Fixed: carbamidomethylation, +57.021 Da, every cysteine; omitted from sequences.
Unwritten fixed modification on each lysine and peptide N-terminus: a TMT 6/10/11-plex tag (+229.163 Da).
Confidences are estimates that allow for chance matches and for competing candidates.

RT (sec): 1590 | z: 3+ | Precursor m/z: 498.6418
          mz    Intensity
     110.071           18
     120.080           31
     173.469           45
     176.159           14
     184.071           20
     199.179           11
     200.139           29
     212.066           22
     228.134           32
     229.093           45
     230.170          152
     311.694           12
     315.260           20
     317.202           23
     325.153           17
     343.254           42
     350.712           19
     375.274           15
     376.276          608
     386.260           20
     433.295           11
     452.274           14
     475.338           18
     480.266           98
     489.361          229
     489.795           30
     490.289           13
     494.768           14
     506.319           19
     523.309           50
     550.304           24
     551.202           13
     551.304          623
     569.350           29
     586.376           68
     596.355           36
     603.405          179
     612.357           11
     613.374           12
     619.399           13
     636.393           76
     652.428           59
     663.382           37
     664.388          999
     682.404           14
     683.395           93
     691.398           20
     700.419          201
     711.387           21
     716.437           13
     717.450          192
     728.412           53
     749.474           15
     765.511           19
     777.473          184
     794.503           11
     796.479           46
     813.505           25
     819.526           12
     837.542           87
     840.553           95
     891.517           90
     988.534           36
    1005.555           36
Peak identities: y1 +K at 376.276 | y2 +L at 489.361 | y3 +N at 603.405 | y4 +N at 717.450 | b1 +S at 317.202 | b2 +Y at 480.266 | b3 +A at 551.304 | b4 +L at 664.388 | b5 +I at 777.473 | b6 +N at 891.517 | b7 +N at 1005.555 | y3-NH3 at 586.376 | y4-NH3 at 700.419 | y4-NH3^2 at 350.712 | y5-NH3 at 813.505 | b7-NH3 at 988.534 | a2 at 452.274 | a3 at 523.309 | a4 at 636.393 | a5 at 749.474 | int IN-CO at 200.139 | int IN at 228.134 | int NN at 229.093 | tag ion at 230.170
First choice: SYALINNLK (confidence 99%)
Calculated monoisotopic mass: 1492.9019 Da
Matched intensity: 78%
Cleavages seen: 8 of 8
Source protein: Small ribosomal subunit protein uS3c (rps3, Q08365)
Location: 334-342

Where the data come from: Species: Chlamydomonas reinhardtii. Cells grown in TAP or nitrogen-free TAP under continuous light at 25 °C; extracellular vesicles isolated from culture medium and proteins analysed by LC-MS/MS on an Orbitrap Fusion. Sample conditions: material: extracellular vesicles from culture medium. The proteins underwent trypsin digestion. Setup: Orbitrap Fusion, HCD.